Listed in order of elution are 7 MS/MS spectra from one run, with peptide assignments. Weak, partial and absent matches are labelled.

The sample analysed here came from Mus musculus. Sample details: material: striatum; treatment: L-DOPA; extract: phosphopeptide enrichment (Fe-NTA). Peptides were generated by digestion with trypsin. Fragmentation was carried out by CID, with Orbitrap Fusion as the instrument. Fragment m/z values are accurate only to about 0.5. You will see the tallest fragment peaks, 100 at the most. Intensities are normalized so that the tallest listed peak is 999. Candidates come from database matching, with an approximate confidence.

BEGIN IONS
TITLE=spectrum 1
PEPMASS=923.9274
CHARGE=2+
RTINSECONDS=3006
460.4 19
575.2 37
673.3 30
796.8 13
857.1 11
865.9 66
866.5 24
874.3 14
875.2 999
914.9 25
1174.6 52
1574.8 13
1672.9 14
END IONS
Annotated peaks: 460.4 b2; 575.2 y5-H3PO4; 673.3 y5; 875.2 precursor-H3PO4^2+; 914.9 precursor-H2O^2+; 1174.6 b6; 1574.8 b10-H3PO4; 1672.9 b10
Top candidate: (tmt)-DDLK(tmt)EDSS(ph)EDR
Certainty: 0.45
Other possibilities: (tmt)-DDLK(tmt)EDS(ph)SEDR, probability 0.40; something else, probability 0.15
Protein match: Brevican core protein (Bcan, Q61361); Measured neutral mass: 1845.840 Da

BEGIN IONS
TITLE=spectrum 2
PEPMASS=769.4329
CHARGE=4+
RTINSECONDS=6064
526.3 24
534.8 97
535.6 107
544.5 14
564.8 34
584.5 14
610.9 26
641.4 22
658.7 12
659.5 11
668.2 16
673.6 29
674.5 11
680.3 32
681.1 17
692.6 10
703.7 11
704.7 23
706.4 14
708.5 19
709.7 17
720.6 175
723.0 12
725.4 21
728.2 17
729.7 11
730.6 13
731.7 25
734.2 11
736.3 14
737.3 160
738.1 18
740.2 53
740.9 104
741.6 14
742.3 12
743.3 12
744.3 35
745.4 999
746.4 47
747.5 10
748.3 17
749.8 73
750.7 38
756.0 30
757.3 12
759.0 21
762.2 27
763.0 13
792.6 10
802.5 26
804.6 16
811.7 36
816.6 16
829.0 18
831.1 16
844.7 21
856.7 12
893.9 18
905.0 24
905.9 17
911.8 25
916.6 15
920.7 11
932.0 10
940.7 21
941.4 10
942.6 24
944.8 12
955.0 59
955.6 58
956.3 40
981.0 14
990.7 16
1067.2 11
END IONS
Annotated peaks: no ion series assigned
Top candidate: no peptide assigned
Measured neutral mass: 3073.702 Da

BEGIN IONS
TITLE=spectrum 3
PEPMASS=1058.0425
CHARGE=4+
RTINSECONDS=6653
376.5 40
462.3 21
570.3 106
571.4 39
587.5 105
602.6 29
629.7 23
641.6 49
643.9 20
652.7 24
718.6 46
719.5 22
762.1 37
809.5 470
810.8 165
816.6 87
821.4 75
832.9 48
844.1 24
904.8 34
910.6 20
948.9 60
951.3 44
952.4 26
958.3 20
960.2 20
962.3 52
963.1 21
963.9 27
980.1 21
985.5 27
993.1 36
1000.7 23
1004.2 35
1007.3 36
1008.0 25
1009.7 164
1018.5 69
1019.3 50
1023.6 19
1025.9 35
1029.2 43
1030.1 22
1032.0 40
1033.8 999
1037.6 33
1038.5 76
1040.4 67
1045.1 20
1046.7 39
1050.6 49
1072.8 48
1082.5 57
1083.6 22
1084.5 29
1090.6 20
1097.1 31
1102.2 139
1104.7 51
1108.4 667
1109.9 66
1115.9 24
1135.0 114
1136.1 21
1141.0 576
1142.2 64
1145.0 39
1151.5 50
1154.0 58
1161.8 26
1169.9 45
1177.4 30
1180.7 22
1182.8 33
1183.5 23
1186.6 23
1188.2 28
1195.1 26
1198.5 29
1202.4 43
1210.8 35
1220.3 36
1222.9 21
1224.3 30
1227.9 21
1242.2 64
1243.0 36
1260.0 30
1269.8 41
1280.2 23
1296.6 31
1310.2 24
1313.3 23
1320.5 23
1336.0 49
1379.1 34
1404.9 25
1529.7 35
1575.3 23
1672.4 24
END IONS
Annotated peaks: 570.3 y3; 571.4 y3 M+1; 809.5 y6; 816.6 y12^2+; 1009.7 y15-H2O^2+; 1102.2 b26^3+; 1104.7 b19-H3PO4^2+; 1135.0 b27-NH3^3+ or b27-H2O^3+; 1141.0 b27^3+
Top candidate: (tmt)-GSIDREDGSFQGPT(ph)GNQHIYQPVGK(tmt)PDPAAPPK(tmt) selected as M+1
Certainty: 0.30
Other possibilities: (tmt)-GSIDREDGS(ph)FQGPTGNQHIYQPVGK(tmt)PDPAAPPK(tmt) selected as M+1, probability 0.25; (tmt)-GSIDREDGS(ph)FQGPTGN(deam)QHIYQPVGK(tmt)PDPAAPPK(tmt), probability 0.10; (tmt)-GS(ph)IDREDGSFQGPTGNQHIYQPVGK(tmt)PDPAAPPK(tmt) selected as M+1, probability 0.10; something else, probability 0.25
Measured neutral mass: 4228.141 Da (M+1 peak)

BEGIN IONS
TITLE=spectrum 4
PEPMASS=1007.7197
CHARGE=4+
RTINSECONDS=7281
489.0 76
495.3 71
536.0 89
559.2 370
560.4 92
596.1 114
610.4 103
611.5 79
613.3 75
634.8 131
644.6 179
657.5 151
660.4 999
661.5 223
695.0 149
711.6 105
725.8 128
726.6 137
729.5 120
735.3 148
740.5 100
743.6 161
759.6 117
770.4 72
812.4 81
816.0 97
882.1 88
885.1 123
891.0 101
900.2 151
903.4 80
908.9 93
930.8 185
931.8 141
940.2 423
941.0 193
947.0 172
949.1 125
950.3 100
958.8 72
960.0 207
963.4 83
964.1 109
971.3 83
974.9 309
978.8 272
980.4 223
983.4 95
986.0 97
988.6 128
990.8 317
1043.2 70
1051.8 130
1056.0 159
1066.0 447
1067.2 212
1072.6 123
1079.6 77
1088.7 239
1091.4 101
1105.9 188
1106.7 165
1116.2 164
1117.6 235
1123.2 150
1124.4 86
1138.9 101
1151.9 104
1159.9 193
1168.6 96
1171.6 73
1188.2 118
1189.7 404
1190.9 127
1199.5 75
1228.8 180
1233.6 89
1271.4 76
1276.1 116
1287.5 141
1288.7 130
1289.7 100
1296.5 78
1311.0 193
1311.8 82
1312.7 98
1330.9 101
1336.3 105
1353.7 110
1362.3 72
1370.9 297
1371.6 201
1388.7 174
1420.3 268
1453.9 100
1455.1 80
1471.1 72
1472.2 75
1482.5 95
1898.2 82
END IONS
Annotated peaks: 559.2 y5; 560.4 y5 M+1; 657.5 b5; 660.4 y6; 661.5 y6 M+1; 695.0 y14^2+; 740.5 b6-H2O; 759.6 y7; 903.4 y9; 983.4 precursor-H3PO4^4+; 1088.7 b10; 1189.7 b11; 1199.5 y24^2+; 1271.4 b26-H3PO4^2+; 1287.5 y13; 1288.7 y13 M+1; 1388.7 y14
Top candidate: (tmt)-SATPATDGSATPATDGSVT(ph)PATDGSITPATDGSVTPATDR selected as M+1
Certainty: 0.40
Other possibilities: (tmt)-SATPATDGSATPATDGSVTPAT(ph)DGSITPATDGSVTPATDR selected as M+1, probability 0.10; (tmt)-SATPATDGSATPATDGS(ph)VTPATDGSITPATDGSVTPATDR selected as M+1, probability 0.10; (tmt)-SATPATDGSATPATDGSVTPATDGS(ph)ITPATDGSVTPATDR selected as M+1, probability 0.10; something else, probability 0.30
Measured neutral mass: 4026.850 Da (M+1 peak)

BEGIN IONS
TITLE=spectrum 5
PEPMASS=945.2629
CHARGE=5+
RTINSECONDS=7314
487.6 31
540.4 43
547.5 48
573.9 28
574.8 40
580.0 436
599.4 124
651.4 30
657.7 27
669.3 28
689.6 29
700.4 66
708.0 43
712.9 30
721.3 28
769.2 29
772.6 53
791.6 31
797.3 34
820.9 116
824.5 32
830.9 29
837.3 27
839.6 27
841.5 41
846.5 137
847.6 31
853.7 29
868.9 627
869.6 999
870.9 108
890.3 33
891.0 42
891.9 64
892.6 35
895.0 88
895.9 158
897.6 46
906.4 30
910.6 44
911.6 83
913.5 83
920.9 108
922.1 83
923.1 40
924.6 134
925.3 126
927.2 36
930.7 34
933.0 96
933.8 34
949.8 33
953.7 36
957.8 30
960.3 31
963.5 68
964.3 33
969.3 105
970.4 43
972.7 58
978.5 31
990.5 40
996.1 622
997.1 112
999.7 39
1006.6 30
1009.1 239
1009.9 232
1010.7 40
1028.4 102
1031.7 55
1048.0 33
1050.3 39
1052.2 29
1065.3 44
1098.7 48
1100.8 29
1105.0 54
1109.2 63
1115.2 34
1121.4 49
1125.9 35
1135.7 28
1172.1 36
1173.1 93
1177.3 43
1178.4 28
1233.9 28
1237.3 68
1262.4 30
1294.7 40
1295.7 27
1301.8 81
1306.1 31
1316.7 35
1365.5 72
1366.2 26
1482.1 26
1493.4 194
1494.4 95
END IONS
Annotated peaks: 540.4 b4-H2O; 599.4 y8^2+; 700.4 b6; 820.9 y12^2+; 868.9 y13^2+; 895.0 b15^2+; 895.9 b16-H3PO4^2+; 933.0 y14^2+; 1100.8 y7; 1493.4 b25^2+
Top candidate: (tmt)-LSAGAAPSEES(ph)PERPVEPTEEQQQQPPTEDPQFLHQAK(tmt) selected as M+1
Certainty: 0.60
Other possibilities: (tmt)-LSAGAAPS(ph)EESPERPVEPTEEQQQQPPTEDPQFLHQAK(tmt) selected as M+1, probability 0.25; (tmt)-LS(ph)AGAAPSEESPERPVEPTEEQQQQPPTEDPQFLHQAK(tmt) selected as M+1, probability 0.05
Protein match: Synapse-associated protein 1 (Syap1, Q9D5V6); Measured neutral mass: 4721.278 Da (M+1 peak)

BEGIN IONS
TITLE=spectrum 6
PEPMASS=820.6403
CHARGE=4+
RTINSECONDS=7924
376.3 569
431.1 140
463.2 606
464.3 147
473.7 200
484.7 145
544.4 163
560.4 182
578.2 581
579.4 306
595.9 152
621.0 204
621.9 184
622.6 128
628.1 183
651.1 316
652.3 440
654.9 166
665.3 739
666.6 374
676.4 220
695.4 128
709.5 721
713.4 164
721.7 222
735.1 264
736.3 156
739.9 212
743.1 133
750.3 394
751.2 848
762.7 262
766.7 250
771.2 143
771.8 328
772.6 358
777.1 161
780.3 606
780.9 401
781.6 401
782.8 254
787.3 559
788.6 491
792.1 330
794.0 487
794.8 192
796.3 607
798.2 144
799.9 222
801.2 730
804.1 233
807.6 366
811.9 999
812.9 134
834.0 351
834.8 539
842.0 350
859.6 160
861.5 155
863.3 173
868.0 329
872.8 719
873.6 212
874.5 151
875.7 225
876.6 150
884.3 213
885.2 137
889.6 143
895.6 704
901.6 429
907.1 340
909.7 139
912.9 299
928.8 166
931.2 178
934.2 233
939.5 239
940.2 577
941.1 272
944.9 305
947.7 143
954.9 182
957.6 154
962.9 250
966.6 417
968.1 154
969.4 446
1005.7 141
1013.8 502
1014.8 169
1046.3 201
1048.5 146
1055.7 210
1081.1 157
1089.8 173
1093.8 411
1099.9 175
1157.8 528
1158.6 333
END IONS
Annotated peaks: 376.3 y1; 463.2 y2; 464.3 y2 M+1; 578.2 y3; 595.9 b9^2+; 665.3 y4; 713.4 b5-H2O; 780.3 y5; 796.3 precursor-H3PO4^4+; 842.0 y12^2+; 966.6 y6; 1005.7 b7; 1013.8 b16^2+; 1081.1 y16^2+; 1093.8 b17^2+; 1157.8 b18^2+
Top candidate: (tmt)-LLTSSHHNALLT(ph)PESDC(cam)QWDSDSK(tmt)
Certainty: 0.90
Other possibilities: (tmt)-LLTSSHHNALLTPES(ph)DC(cam)QWDSDSK(tmt), probability 0.05
Explained intensity: 22%; Backbone bonds with an ion: 12 of 23; Protein match: DmX-like protein 2 (Dmxl2, Q8BPN8); Measured neutral mass: 3278.532 Da; Termini: one end was not made by the enzyme; Order taken from the database: L1-H7, L10-T12, P13-D16

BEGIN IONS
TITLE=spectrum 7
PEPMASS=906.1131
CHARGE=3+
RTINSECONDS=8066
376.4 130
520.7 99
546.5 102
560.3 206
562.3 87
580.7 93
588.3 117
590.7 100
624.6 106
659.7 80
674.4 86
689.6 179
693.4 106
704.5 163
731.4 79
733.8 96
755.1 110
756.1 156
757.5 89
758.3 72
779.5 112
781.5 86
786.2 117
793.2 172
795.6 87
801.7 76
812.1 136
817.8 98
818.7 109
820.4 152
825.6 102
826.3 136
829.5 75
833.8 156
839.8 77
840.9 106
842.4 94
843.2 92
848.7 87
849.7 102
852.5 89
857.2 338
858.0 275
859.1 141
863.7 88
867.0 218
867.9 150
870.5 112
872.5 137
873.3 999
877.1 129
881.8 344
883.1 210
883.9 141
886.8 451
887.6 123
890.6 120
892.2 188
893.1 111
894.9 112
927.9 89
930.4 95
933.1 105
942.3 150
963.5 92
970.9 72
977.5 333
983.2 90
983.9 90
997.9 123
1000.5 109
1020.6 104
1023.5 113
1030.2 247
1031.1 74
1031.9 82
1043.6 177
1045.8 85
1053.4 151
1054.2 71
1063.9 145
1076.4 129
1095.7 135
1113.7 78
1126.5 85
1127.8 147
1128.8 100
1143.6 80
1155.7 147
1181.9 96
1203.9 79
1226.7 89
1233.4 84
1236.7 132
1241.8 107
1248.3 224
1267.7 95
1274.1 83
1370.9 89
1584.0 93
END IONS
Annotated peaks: 376.4 y1 or a2; 560.3 b4-H3PO4; 757.5 y4; 801.7 b12^2+; 848.7 y12^2+; 872.5 y5; 873.3 precursor-H3PO4^3+; 970.9 b15-H2O^2+; 1000.5 y6; 1020.6 b7 or y15-H2O^2+; 1045.8 b16^2+; 1113.7 y7; 1241.8 y8
Top candidate: (tmt)-SSSS(ph)PQHLNVQQLQDMYSK(tmt) selected as M+1
Certainty: 0.55
Other possibilities: (tmt)-SSS(ph)SPQHLNVQQLQDMYSK(tmt) selected as M+1, probability 0.15; (tmt)-SS(ph)SSPQHLNVQQLQDMYSK(tmt) selected as M+1, probability 0.10; something else, probability 0.20
Measured neutral mass: 2715.317 Da (M+1 peak)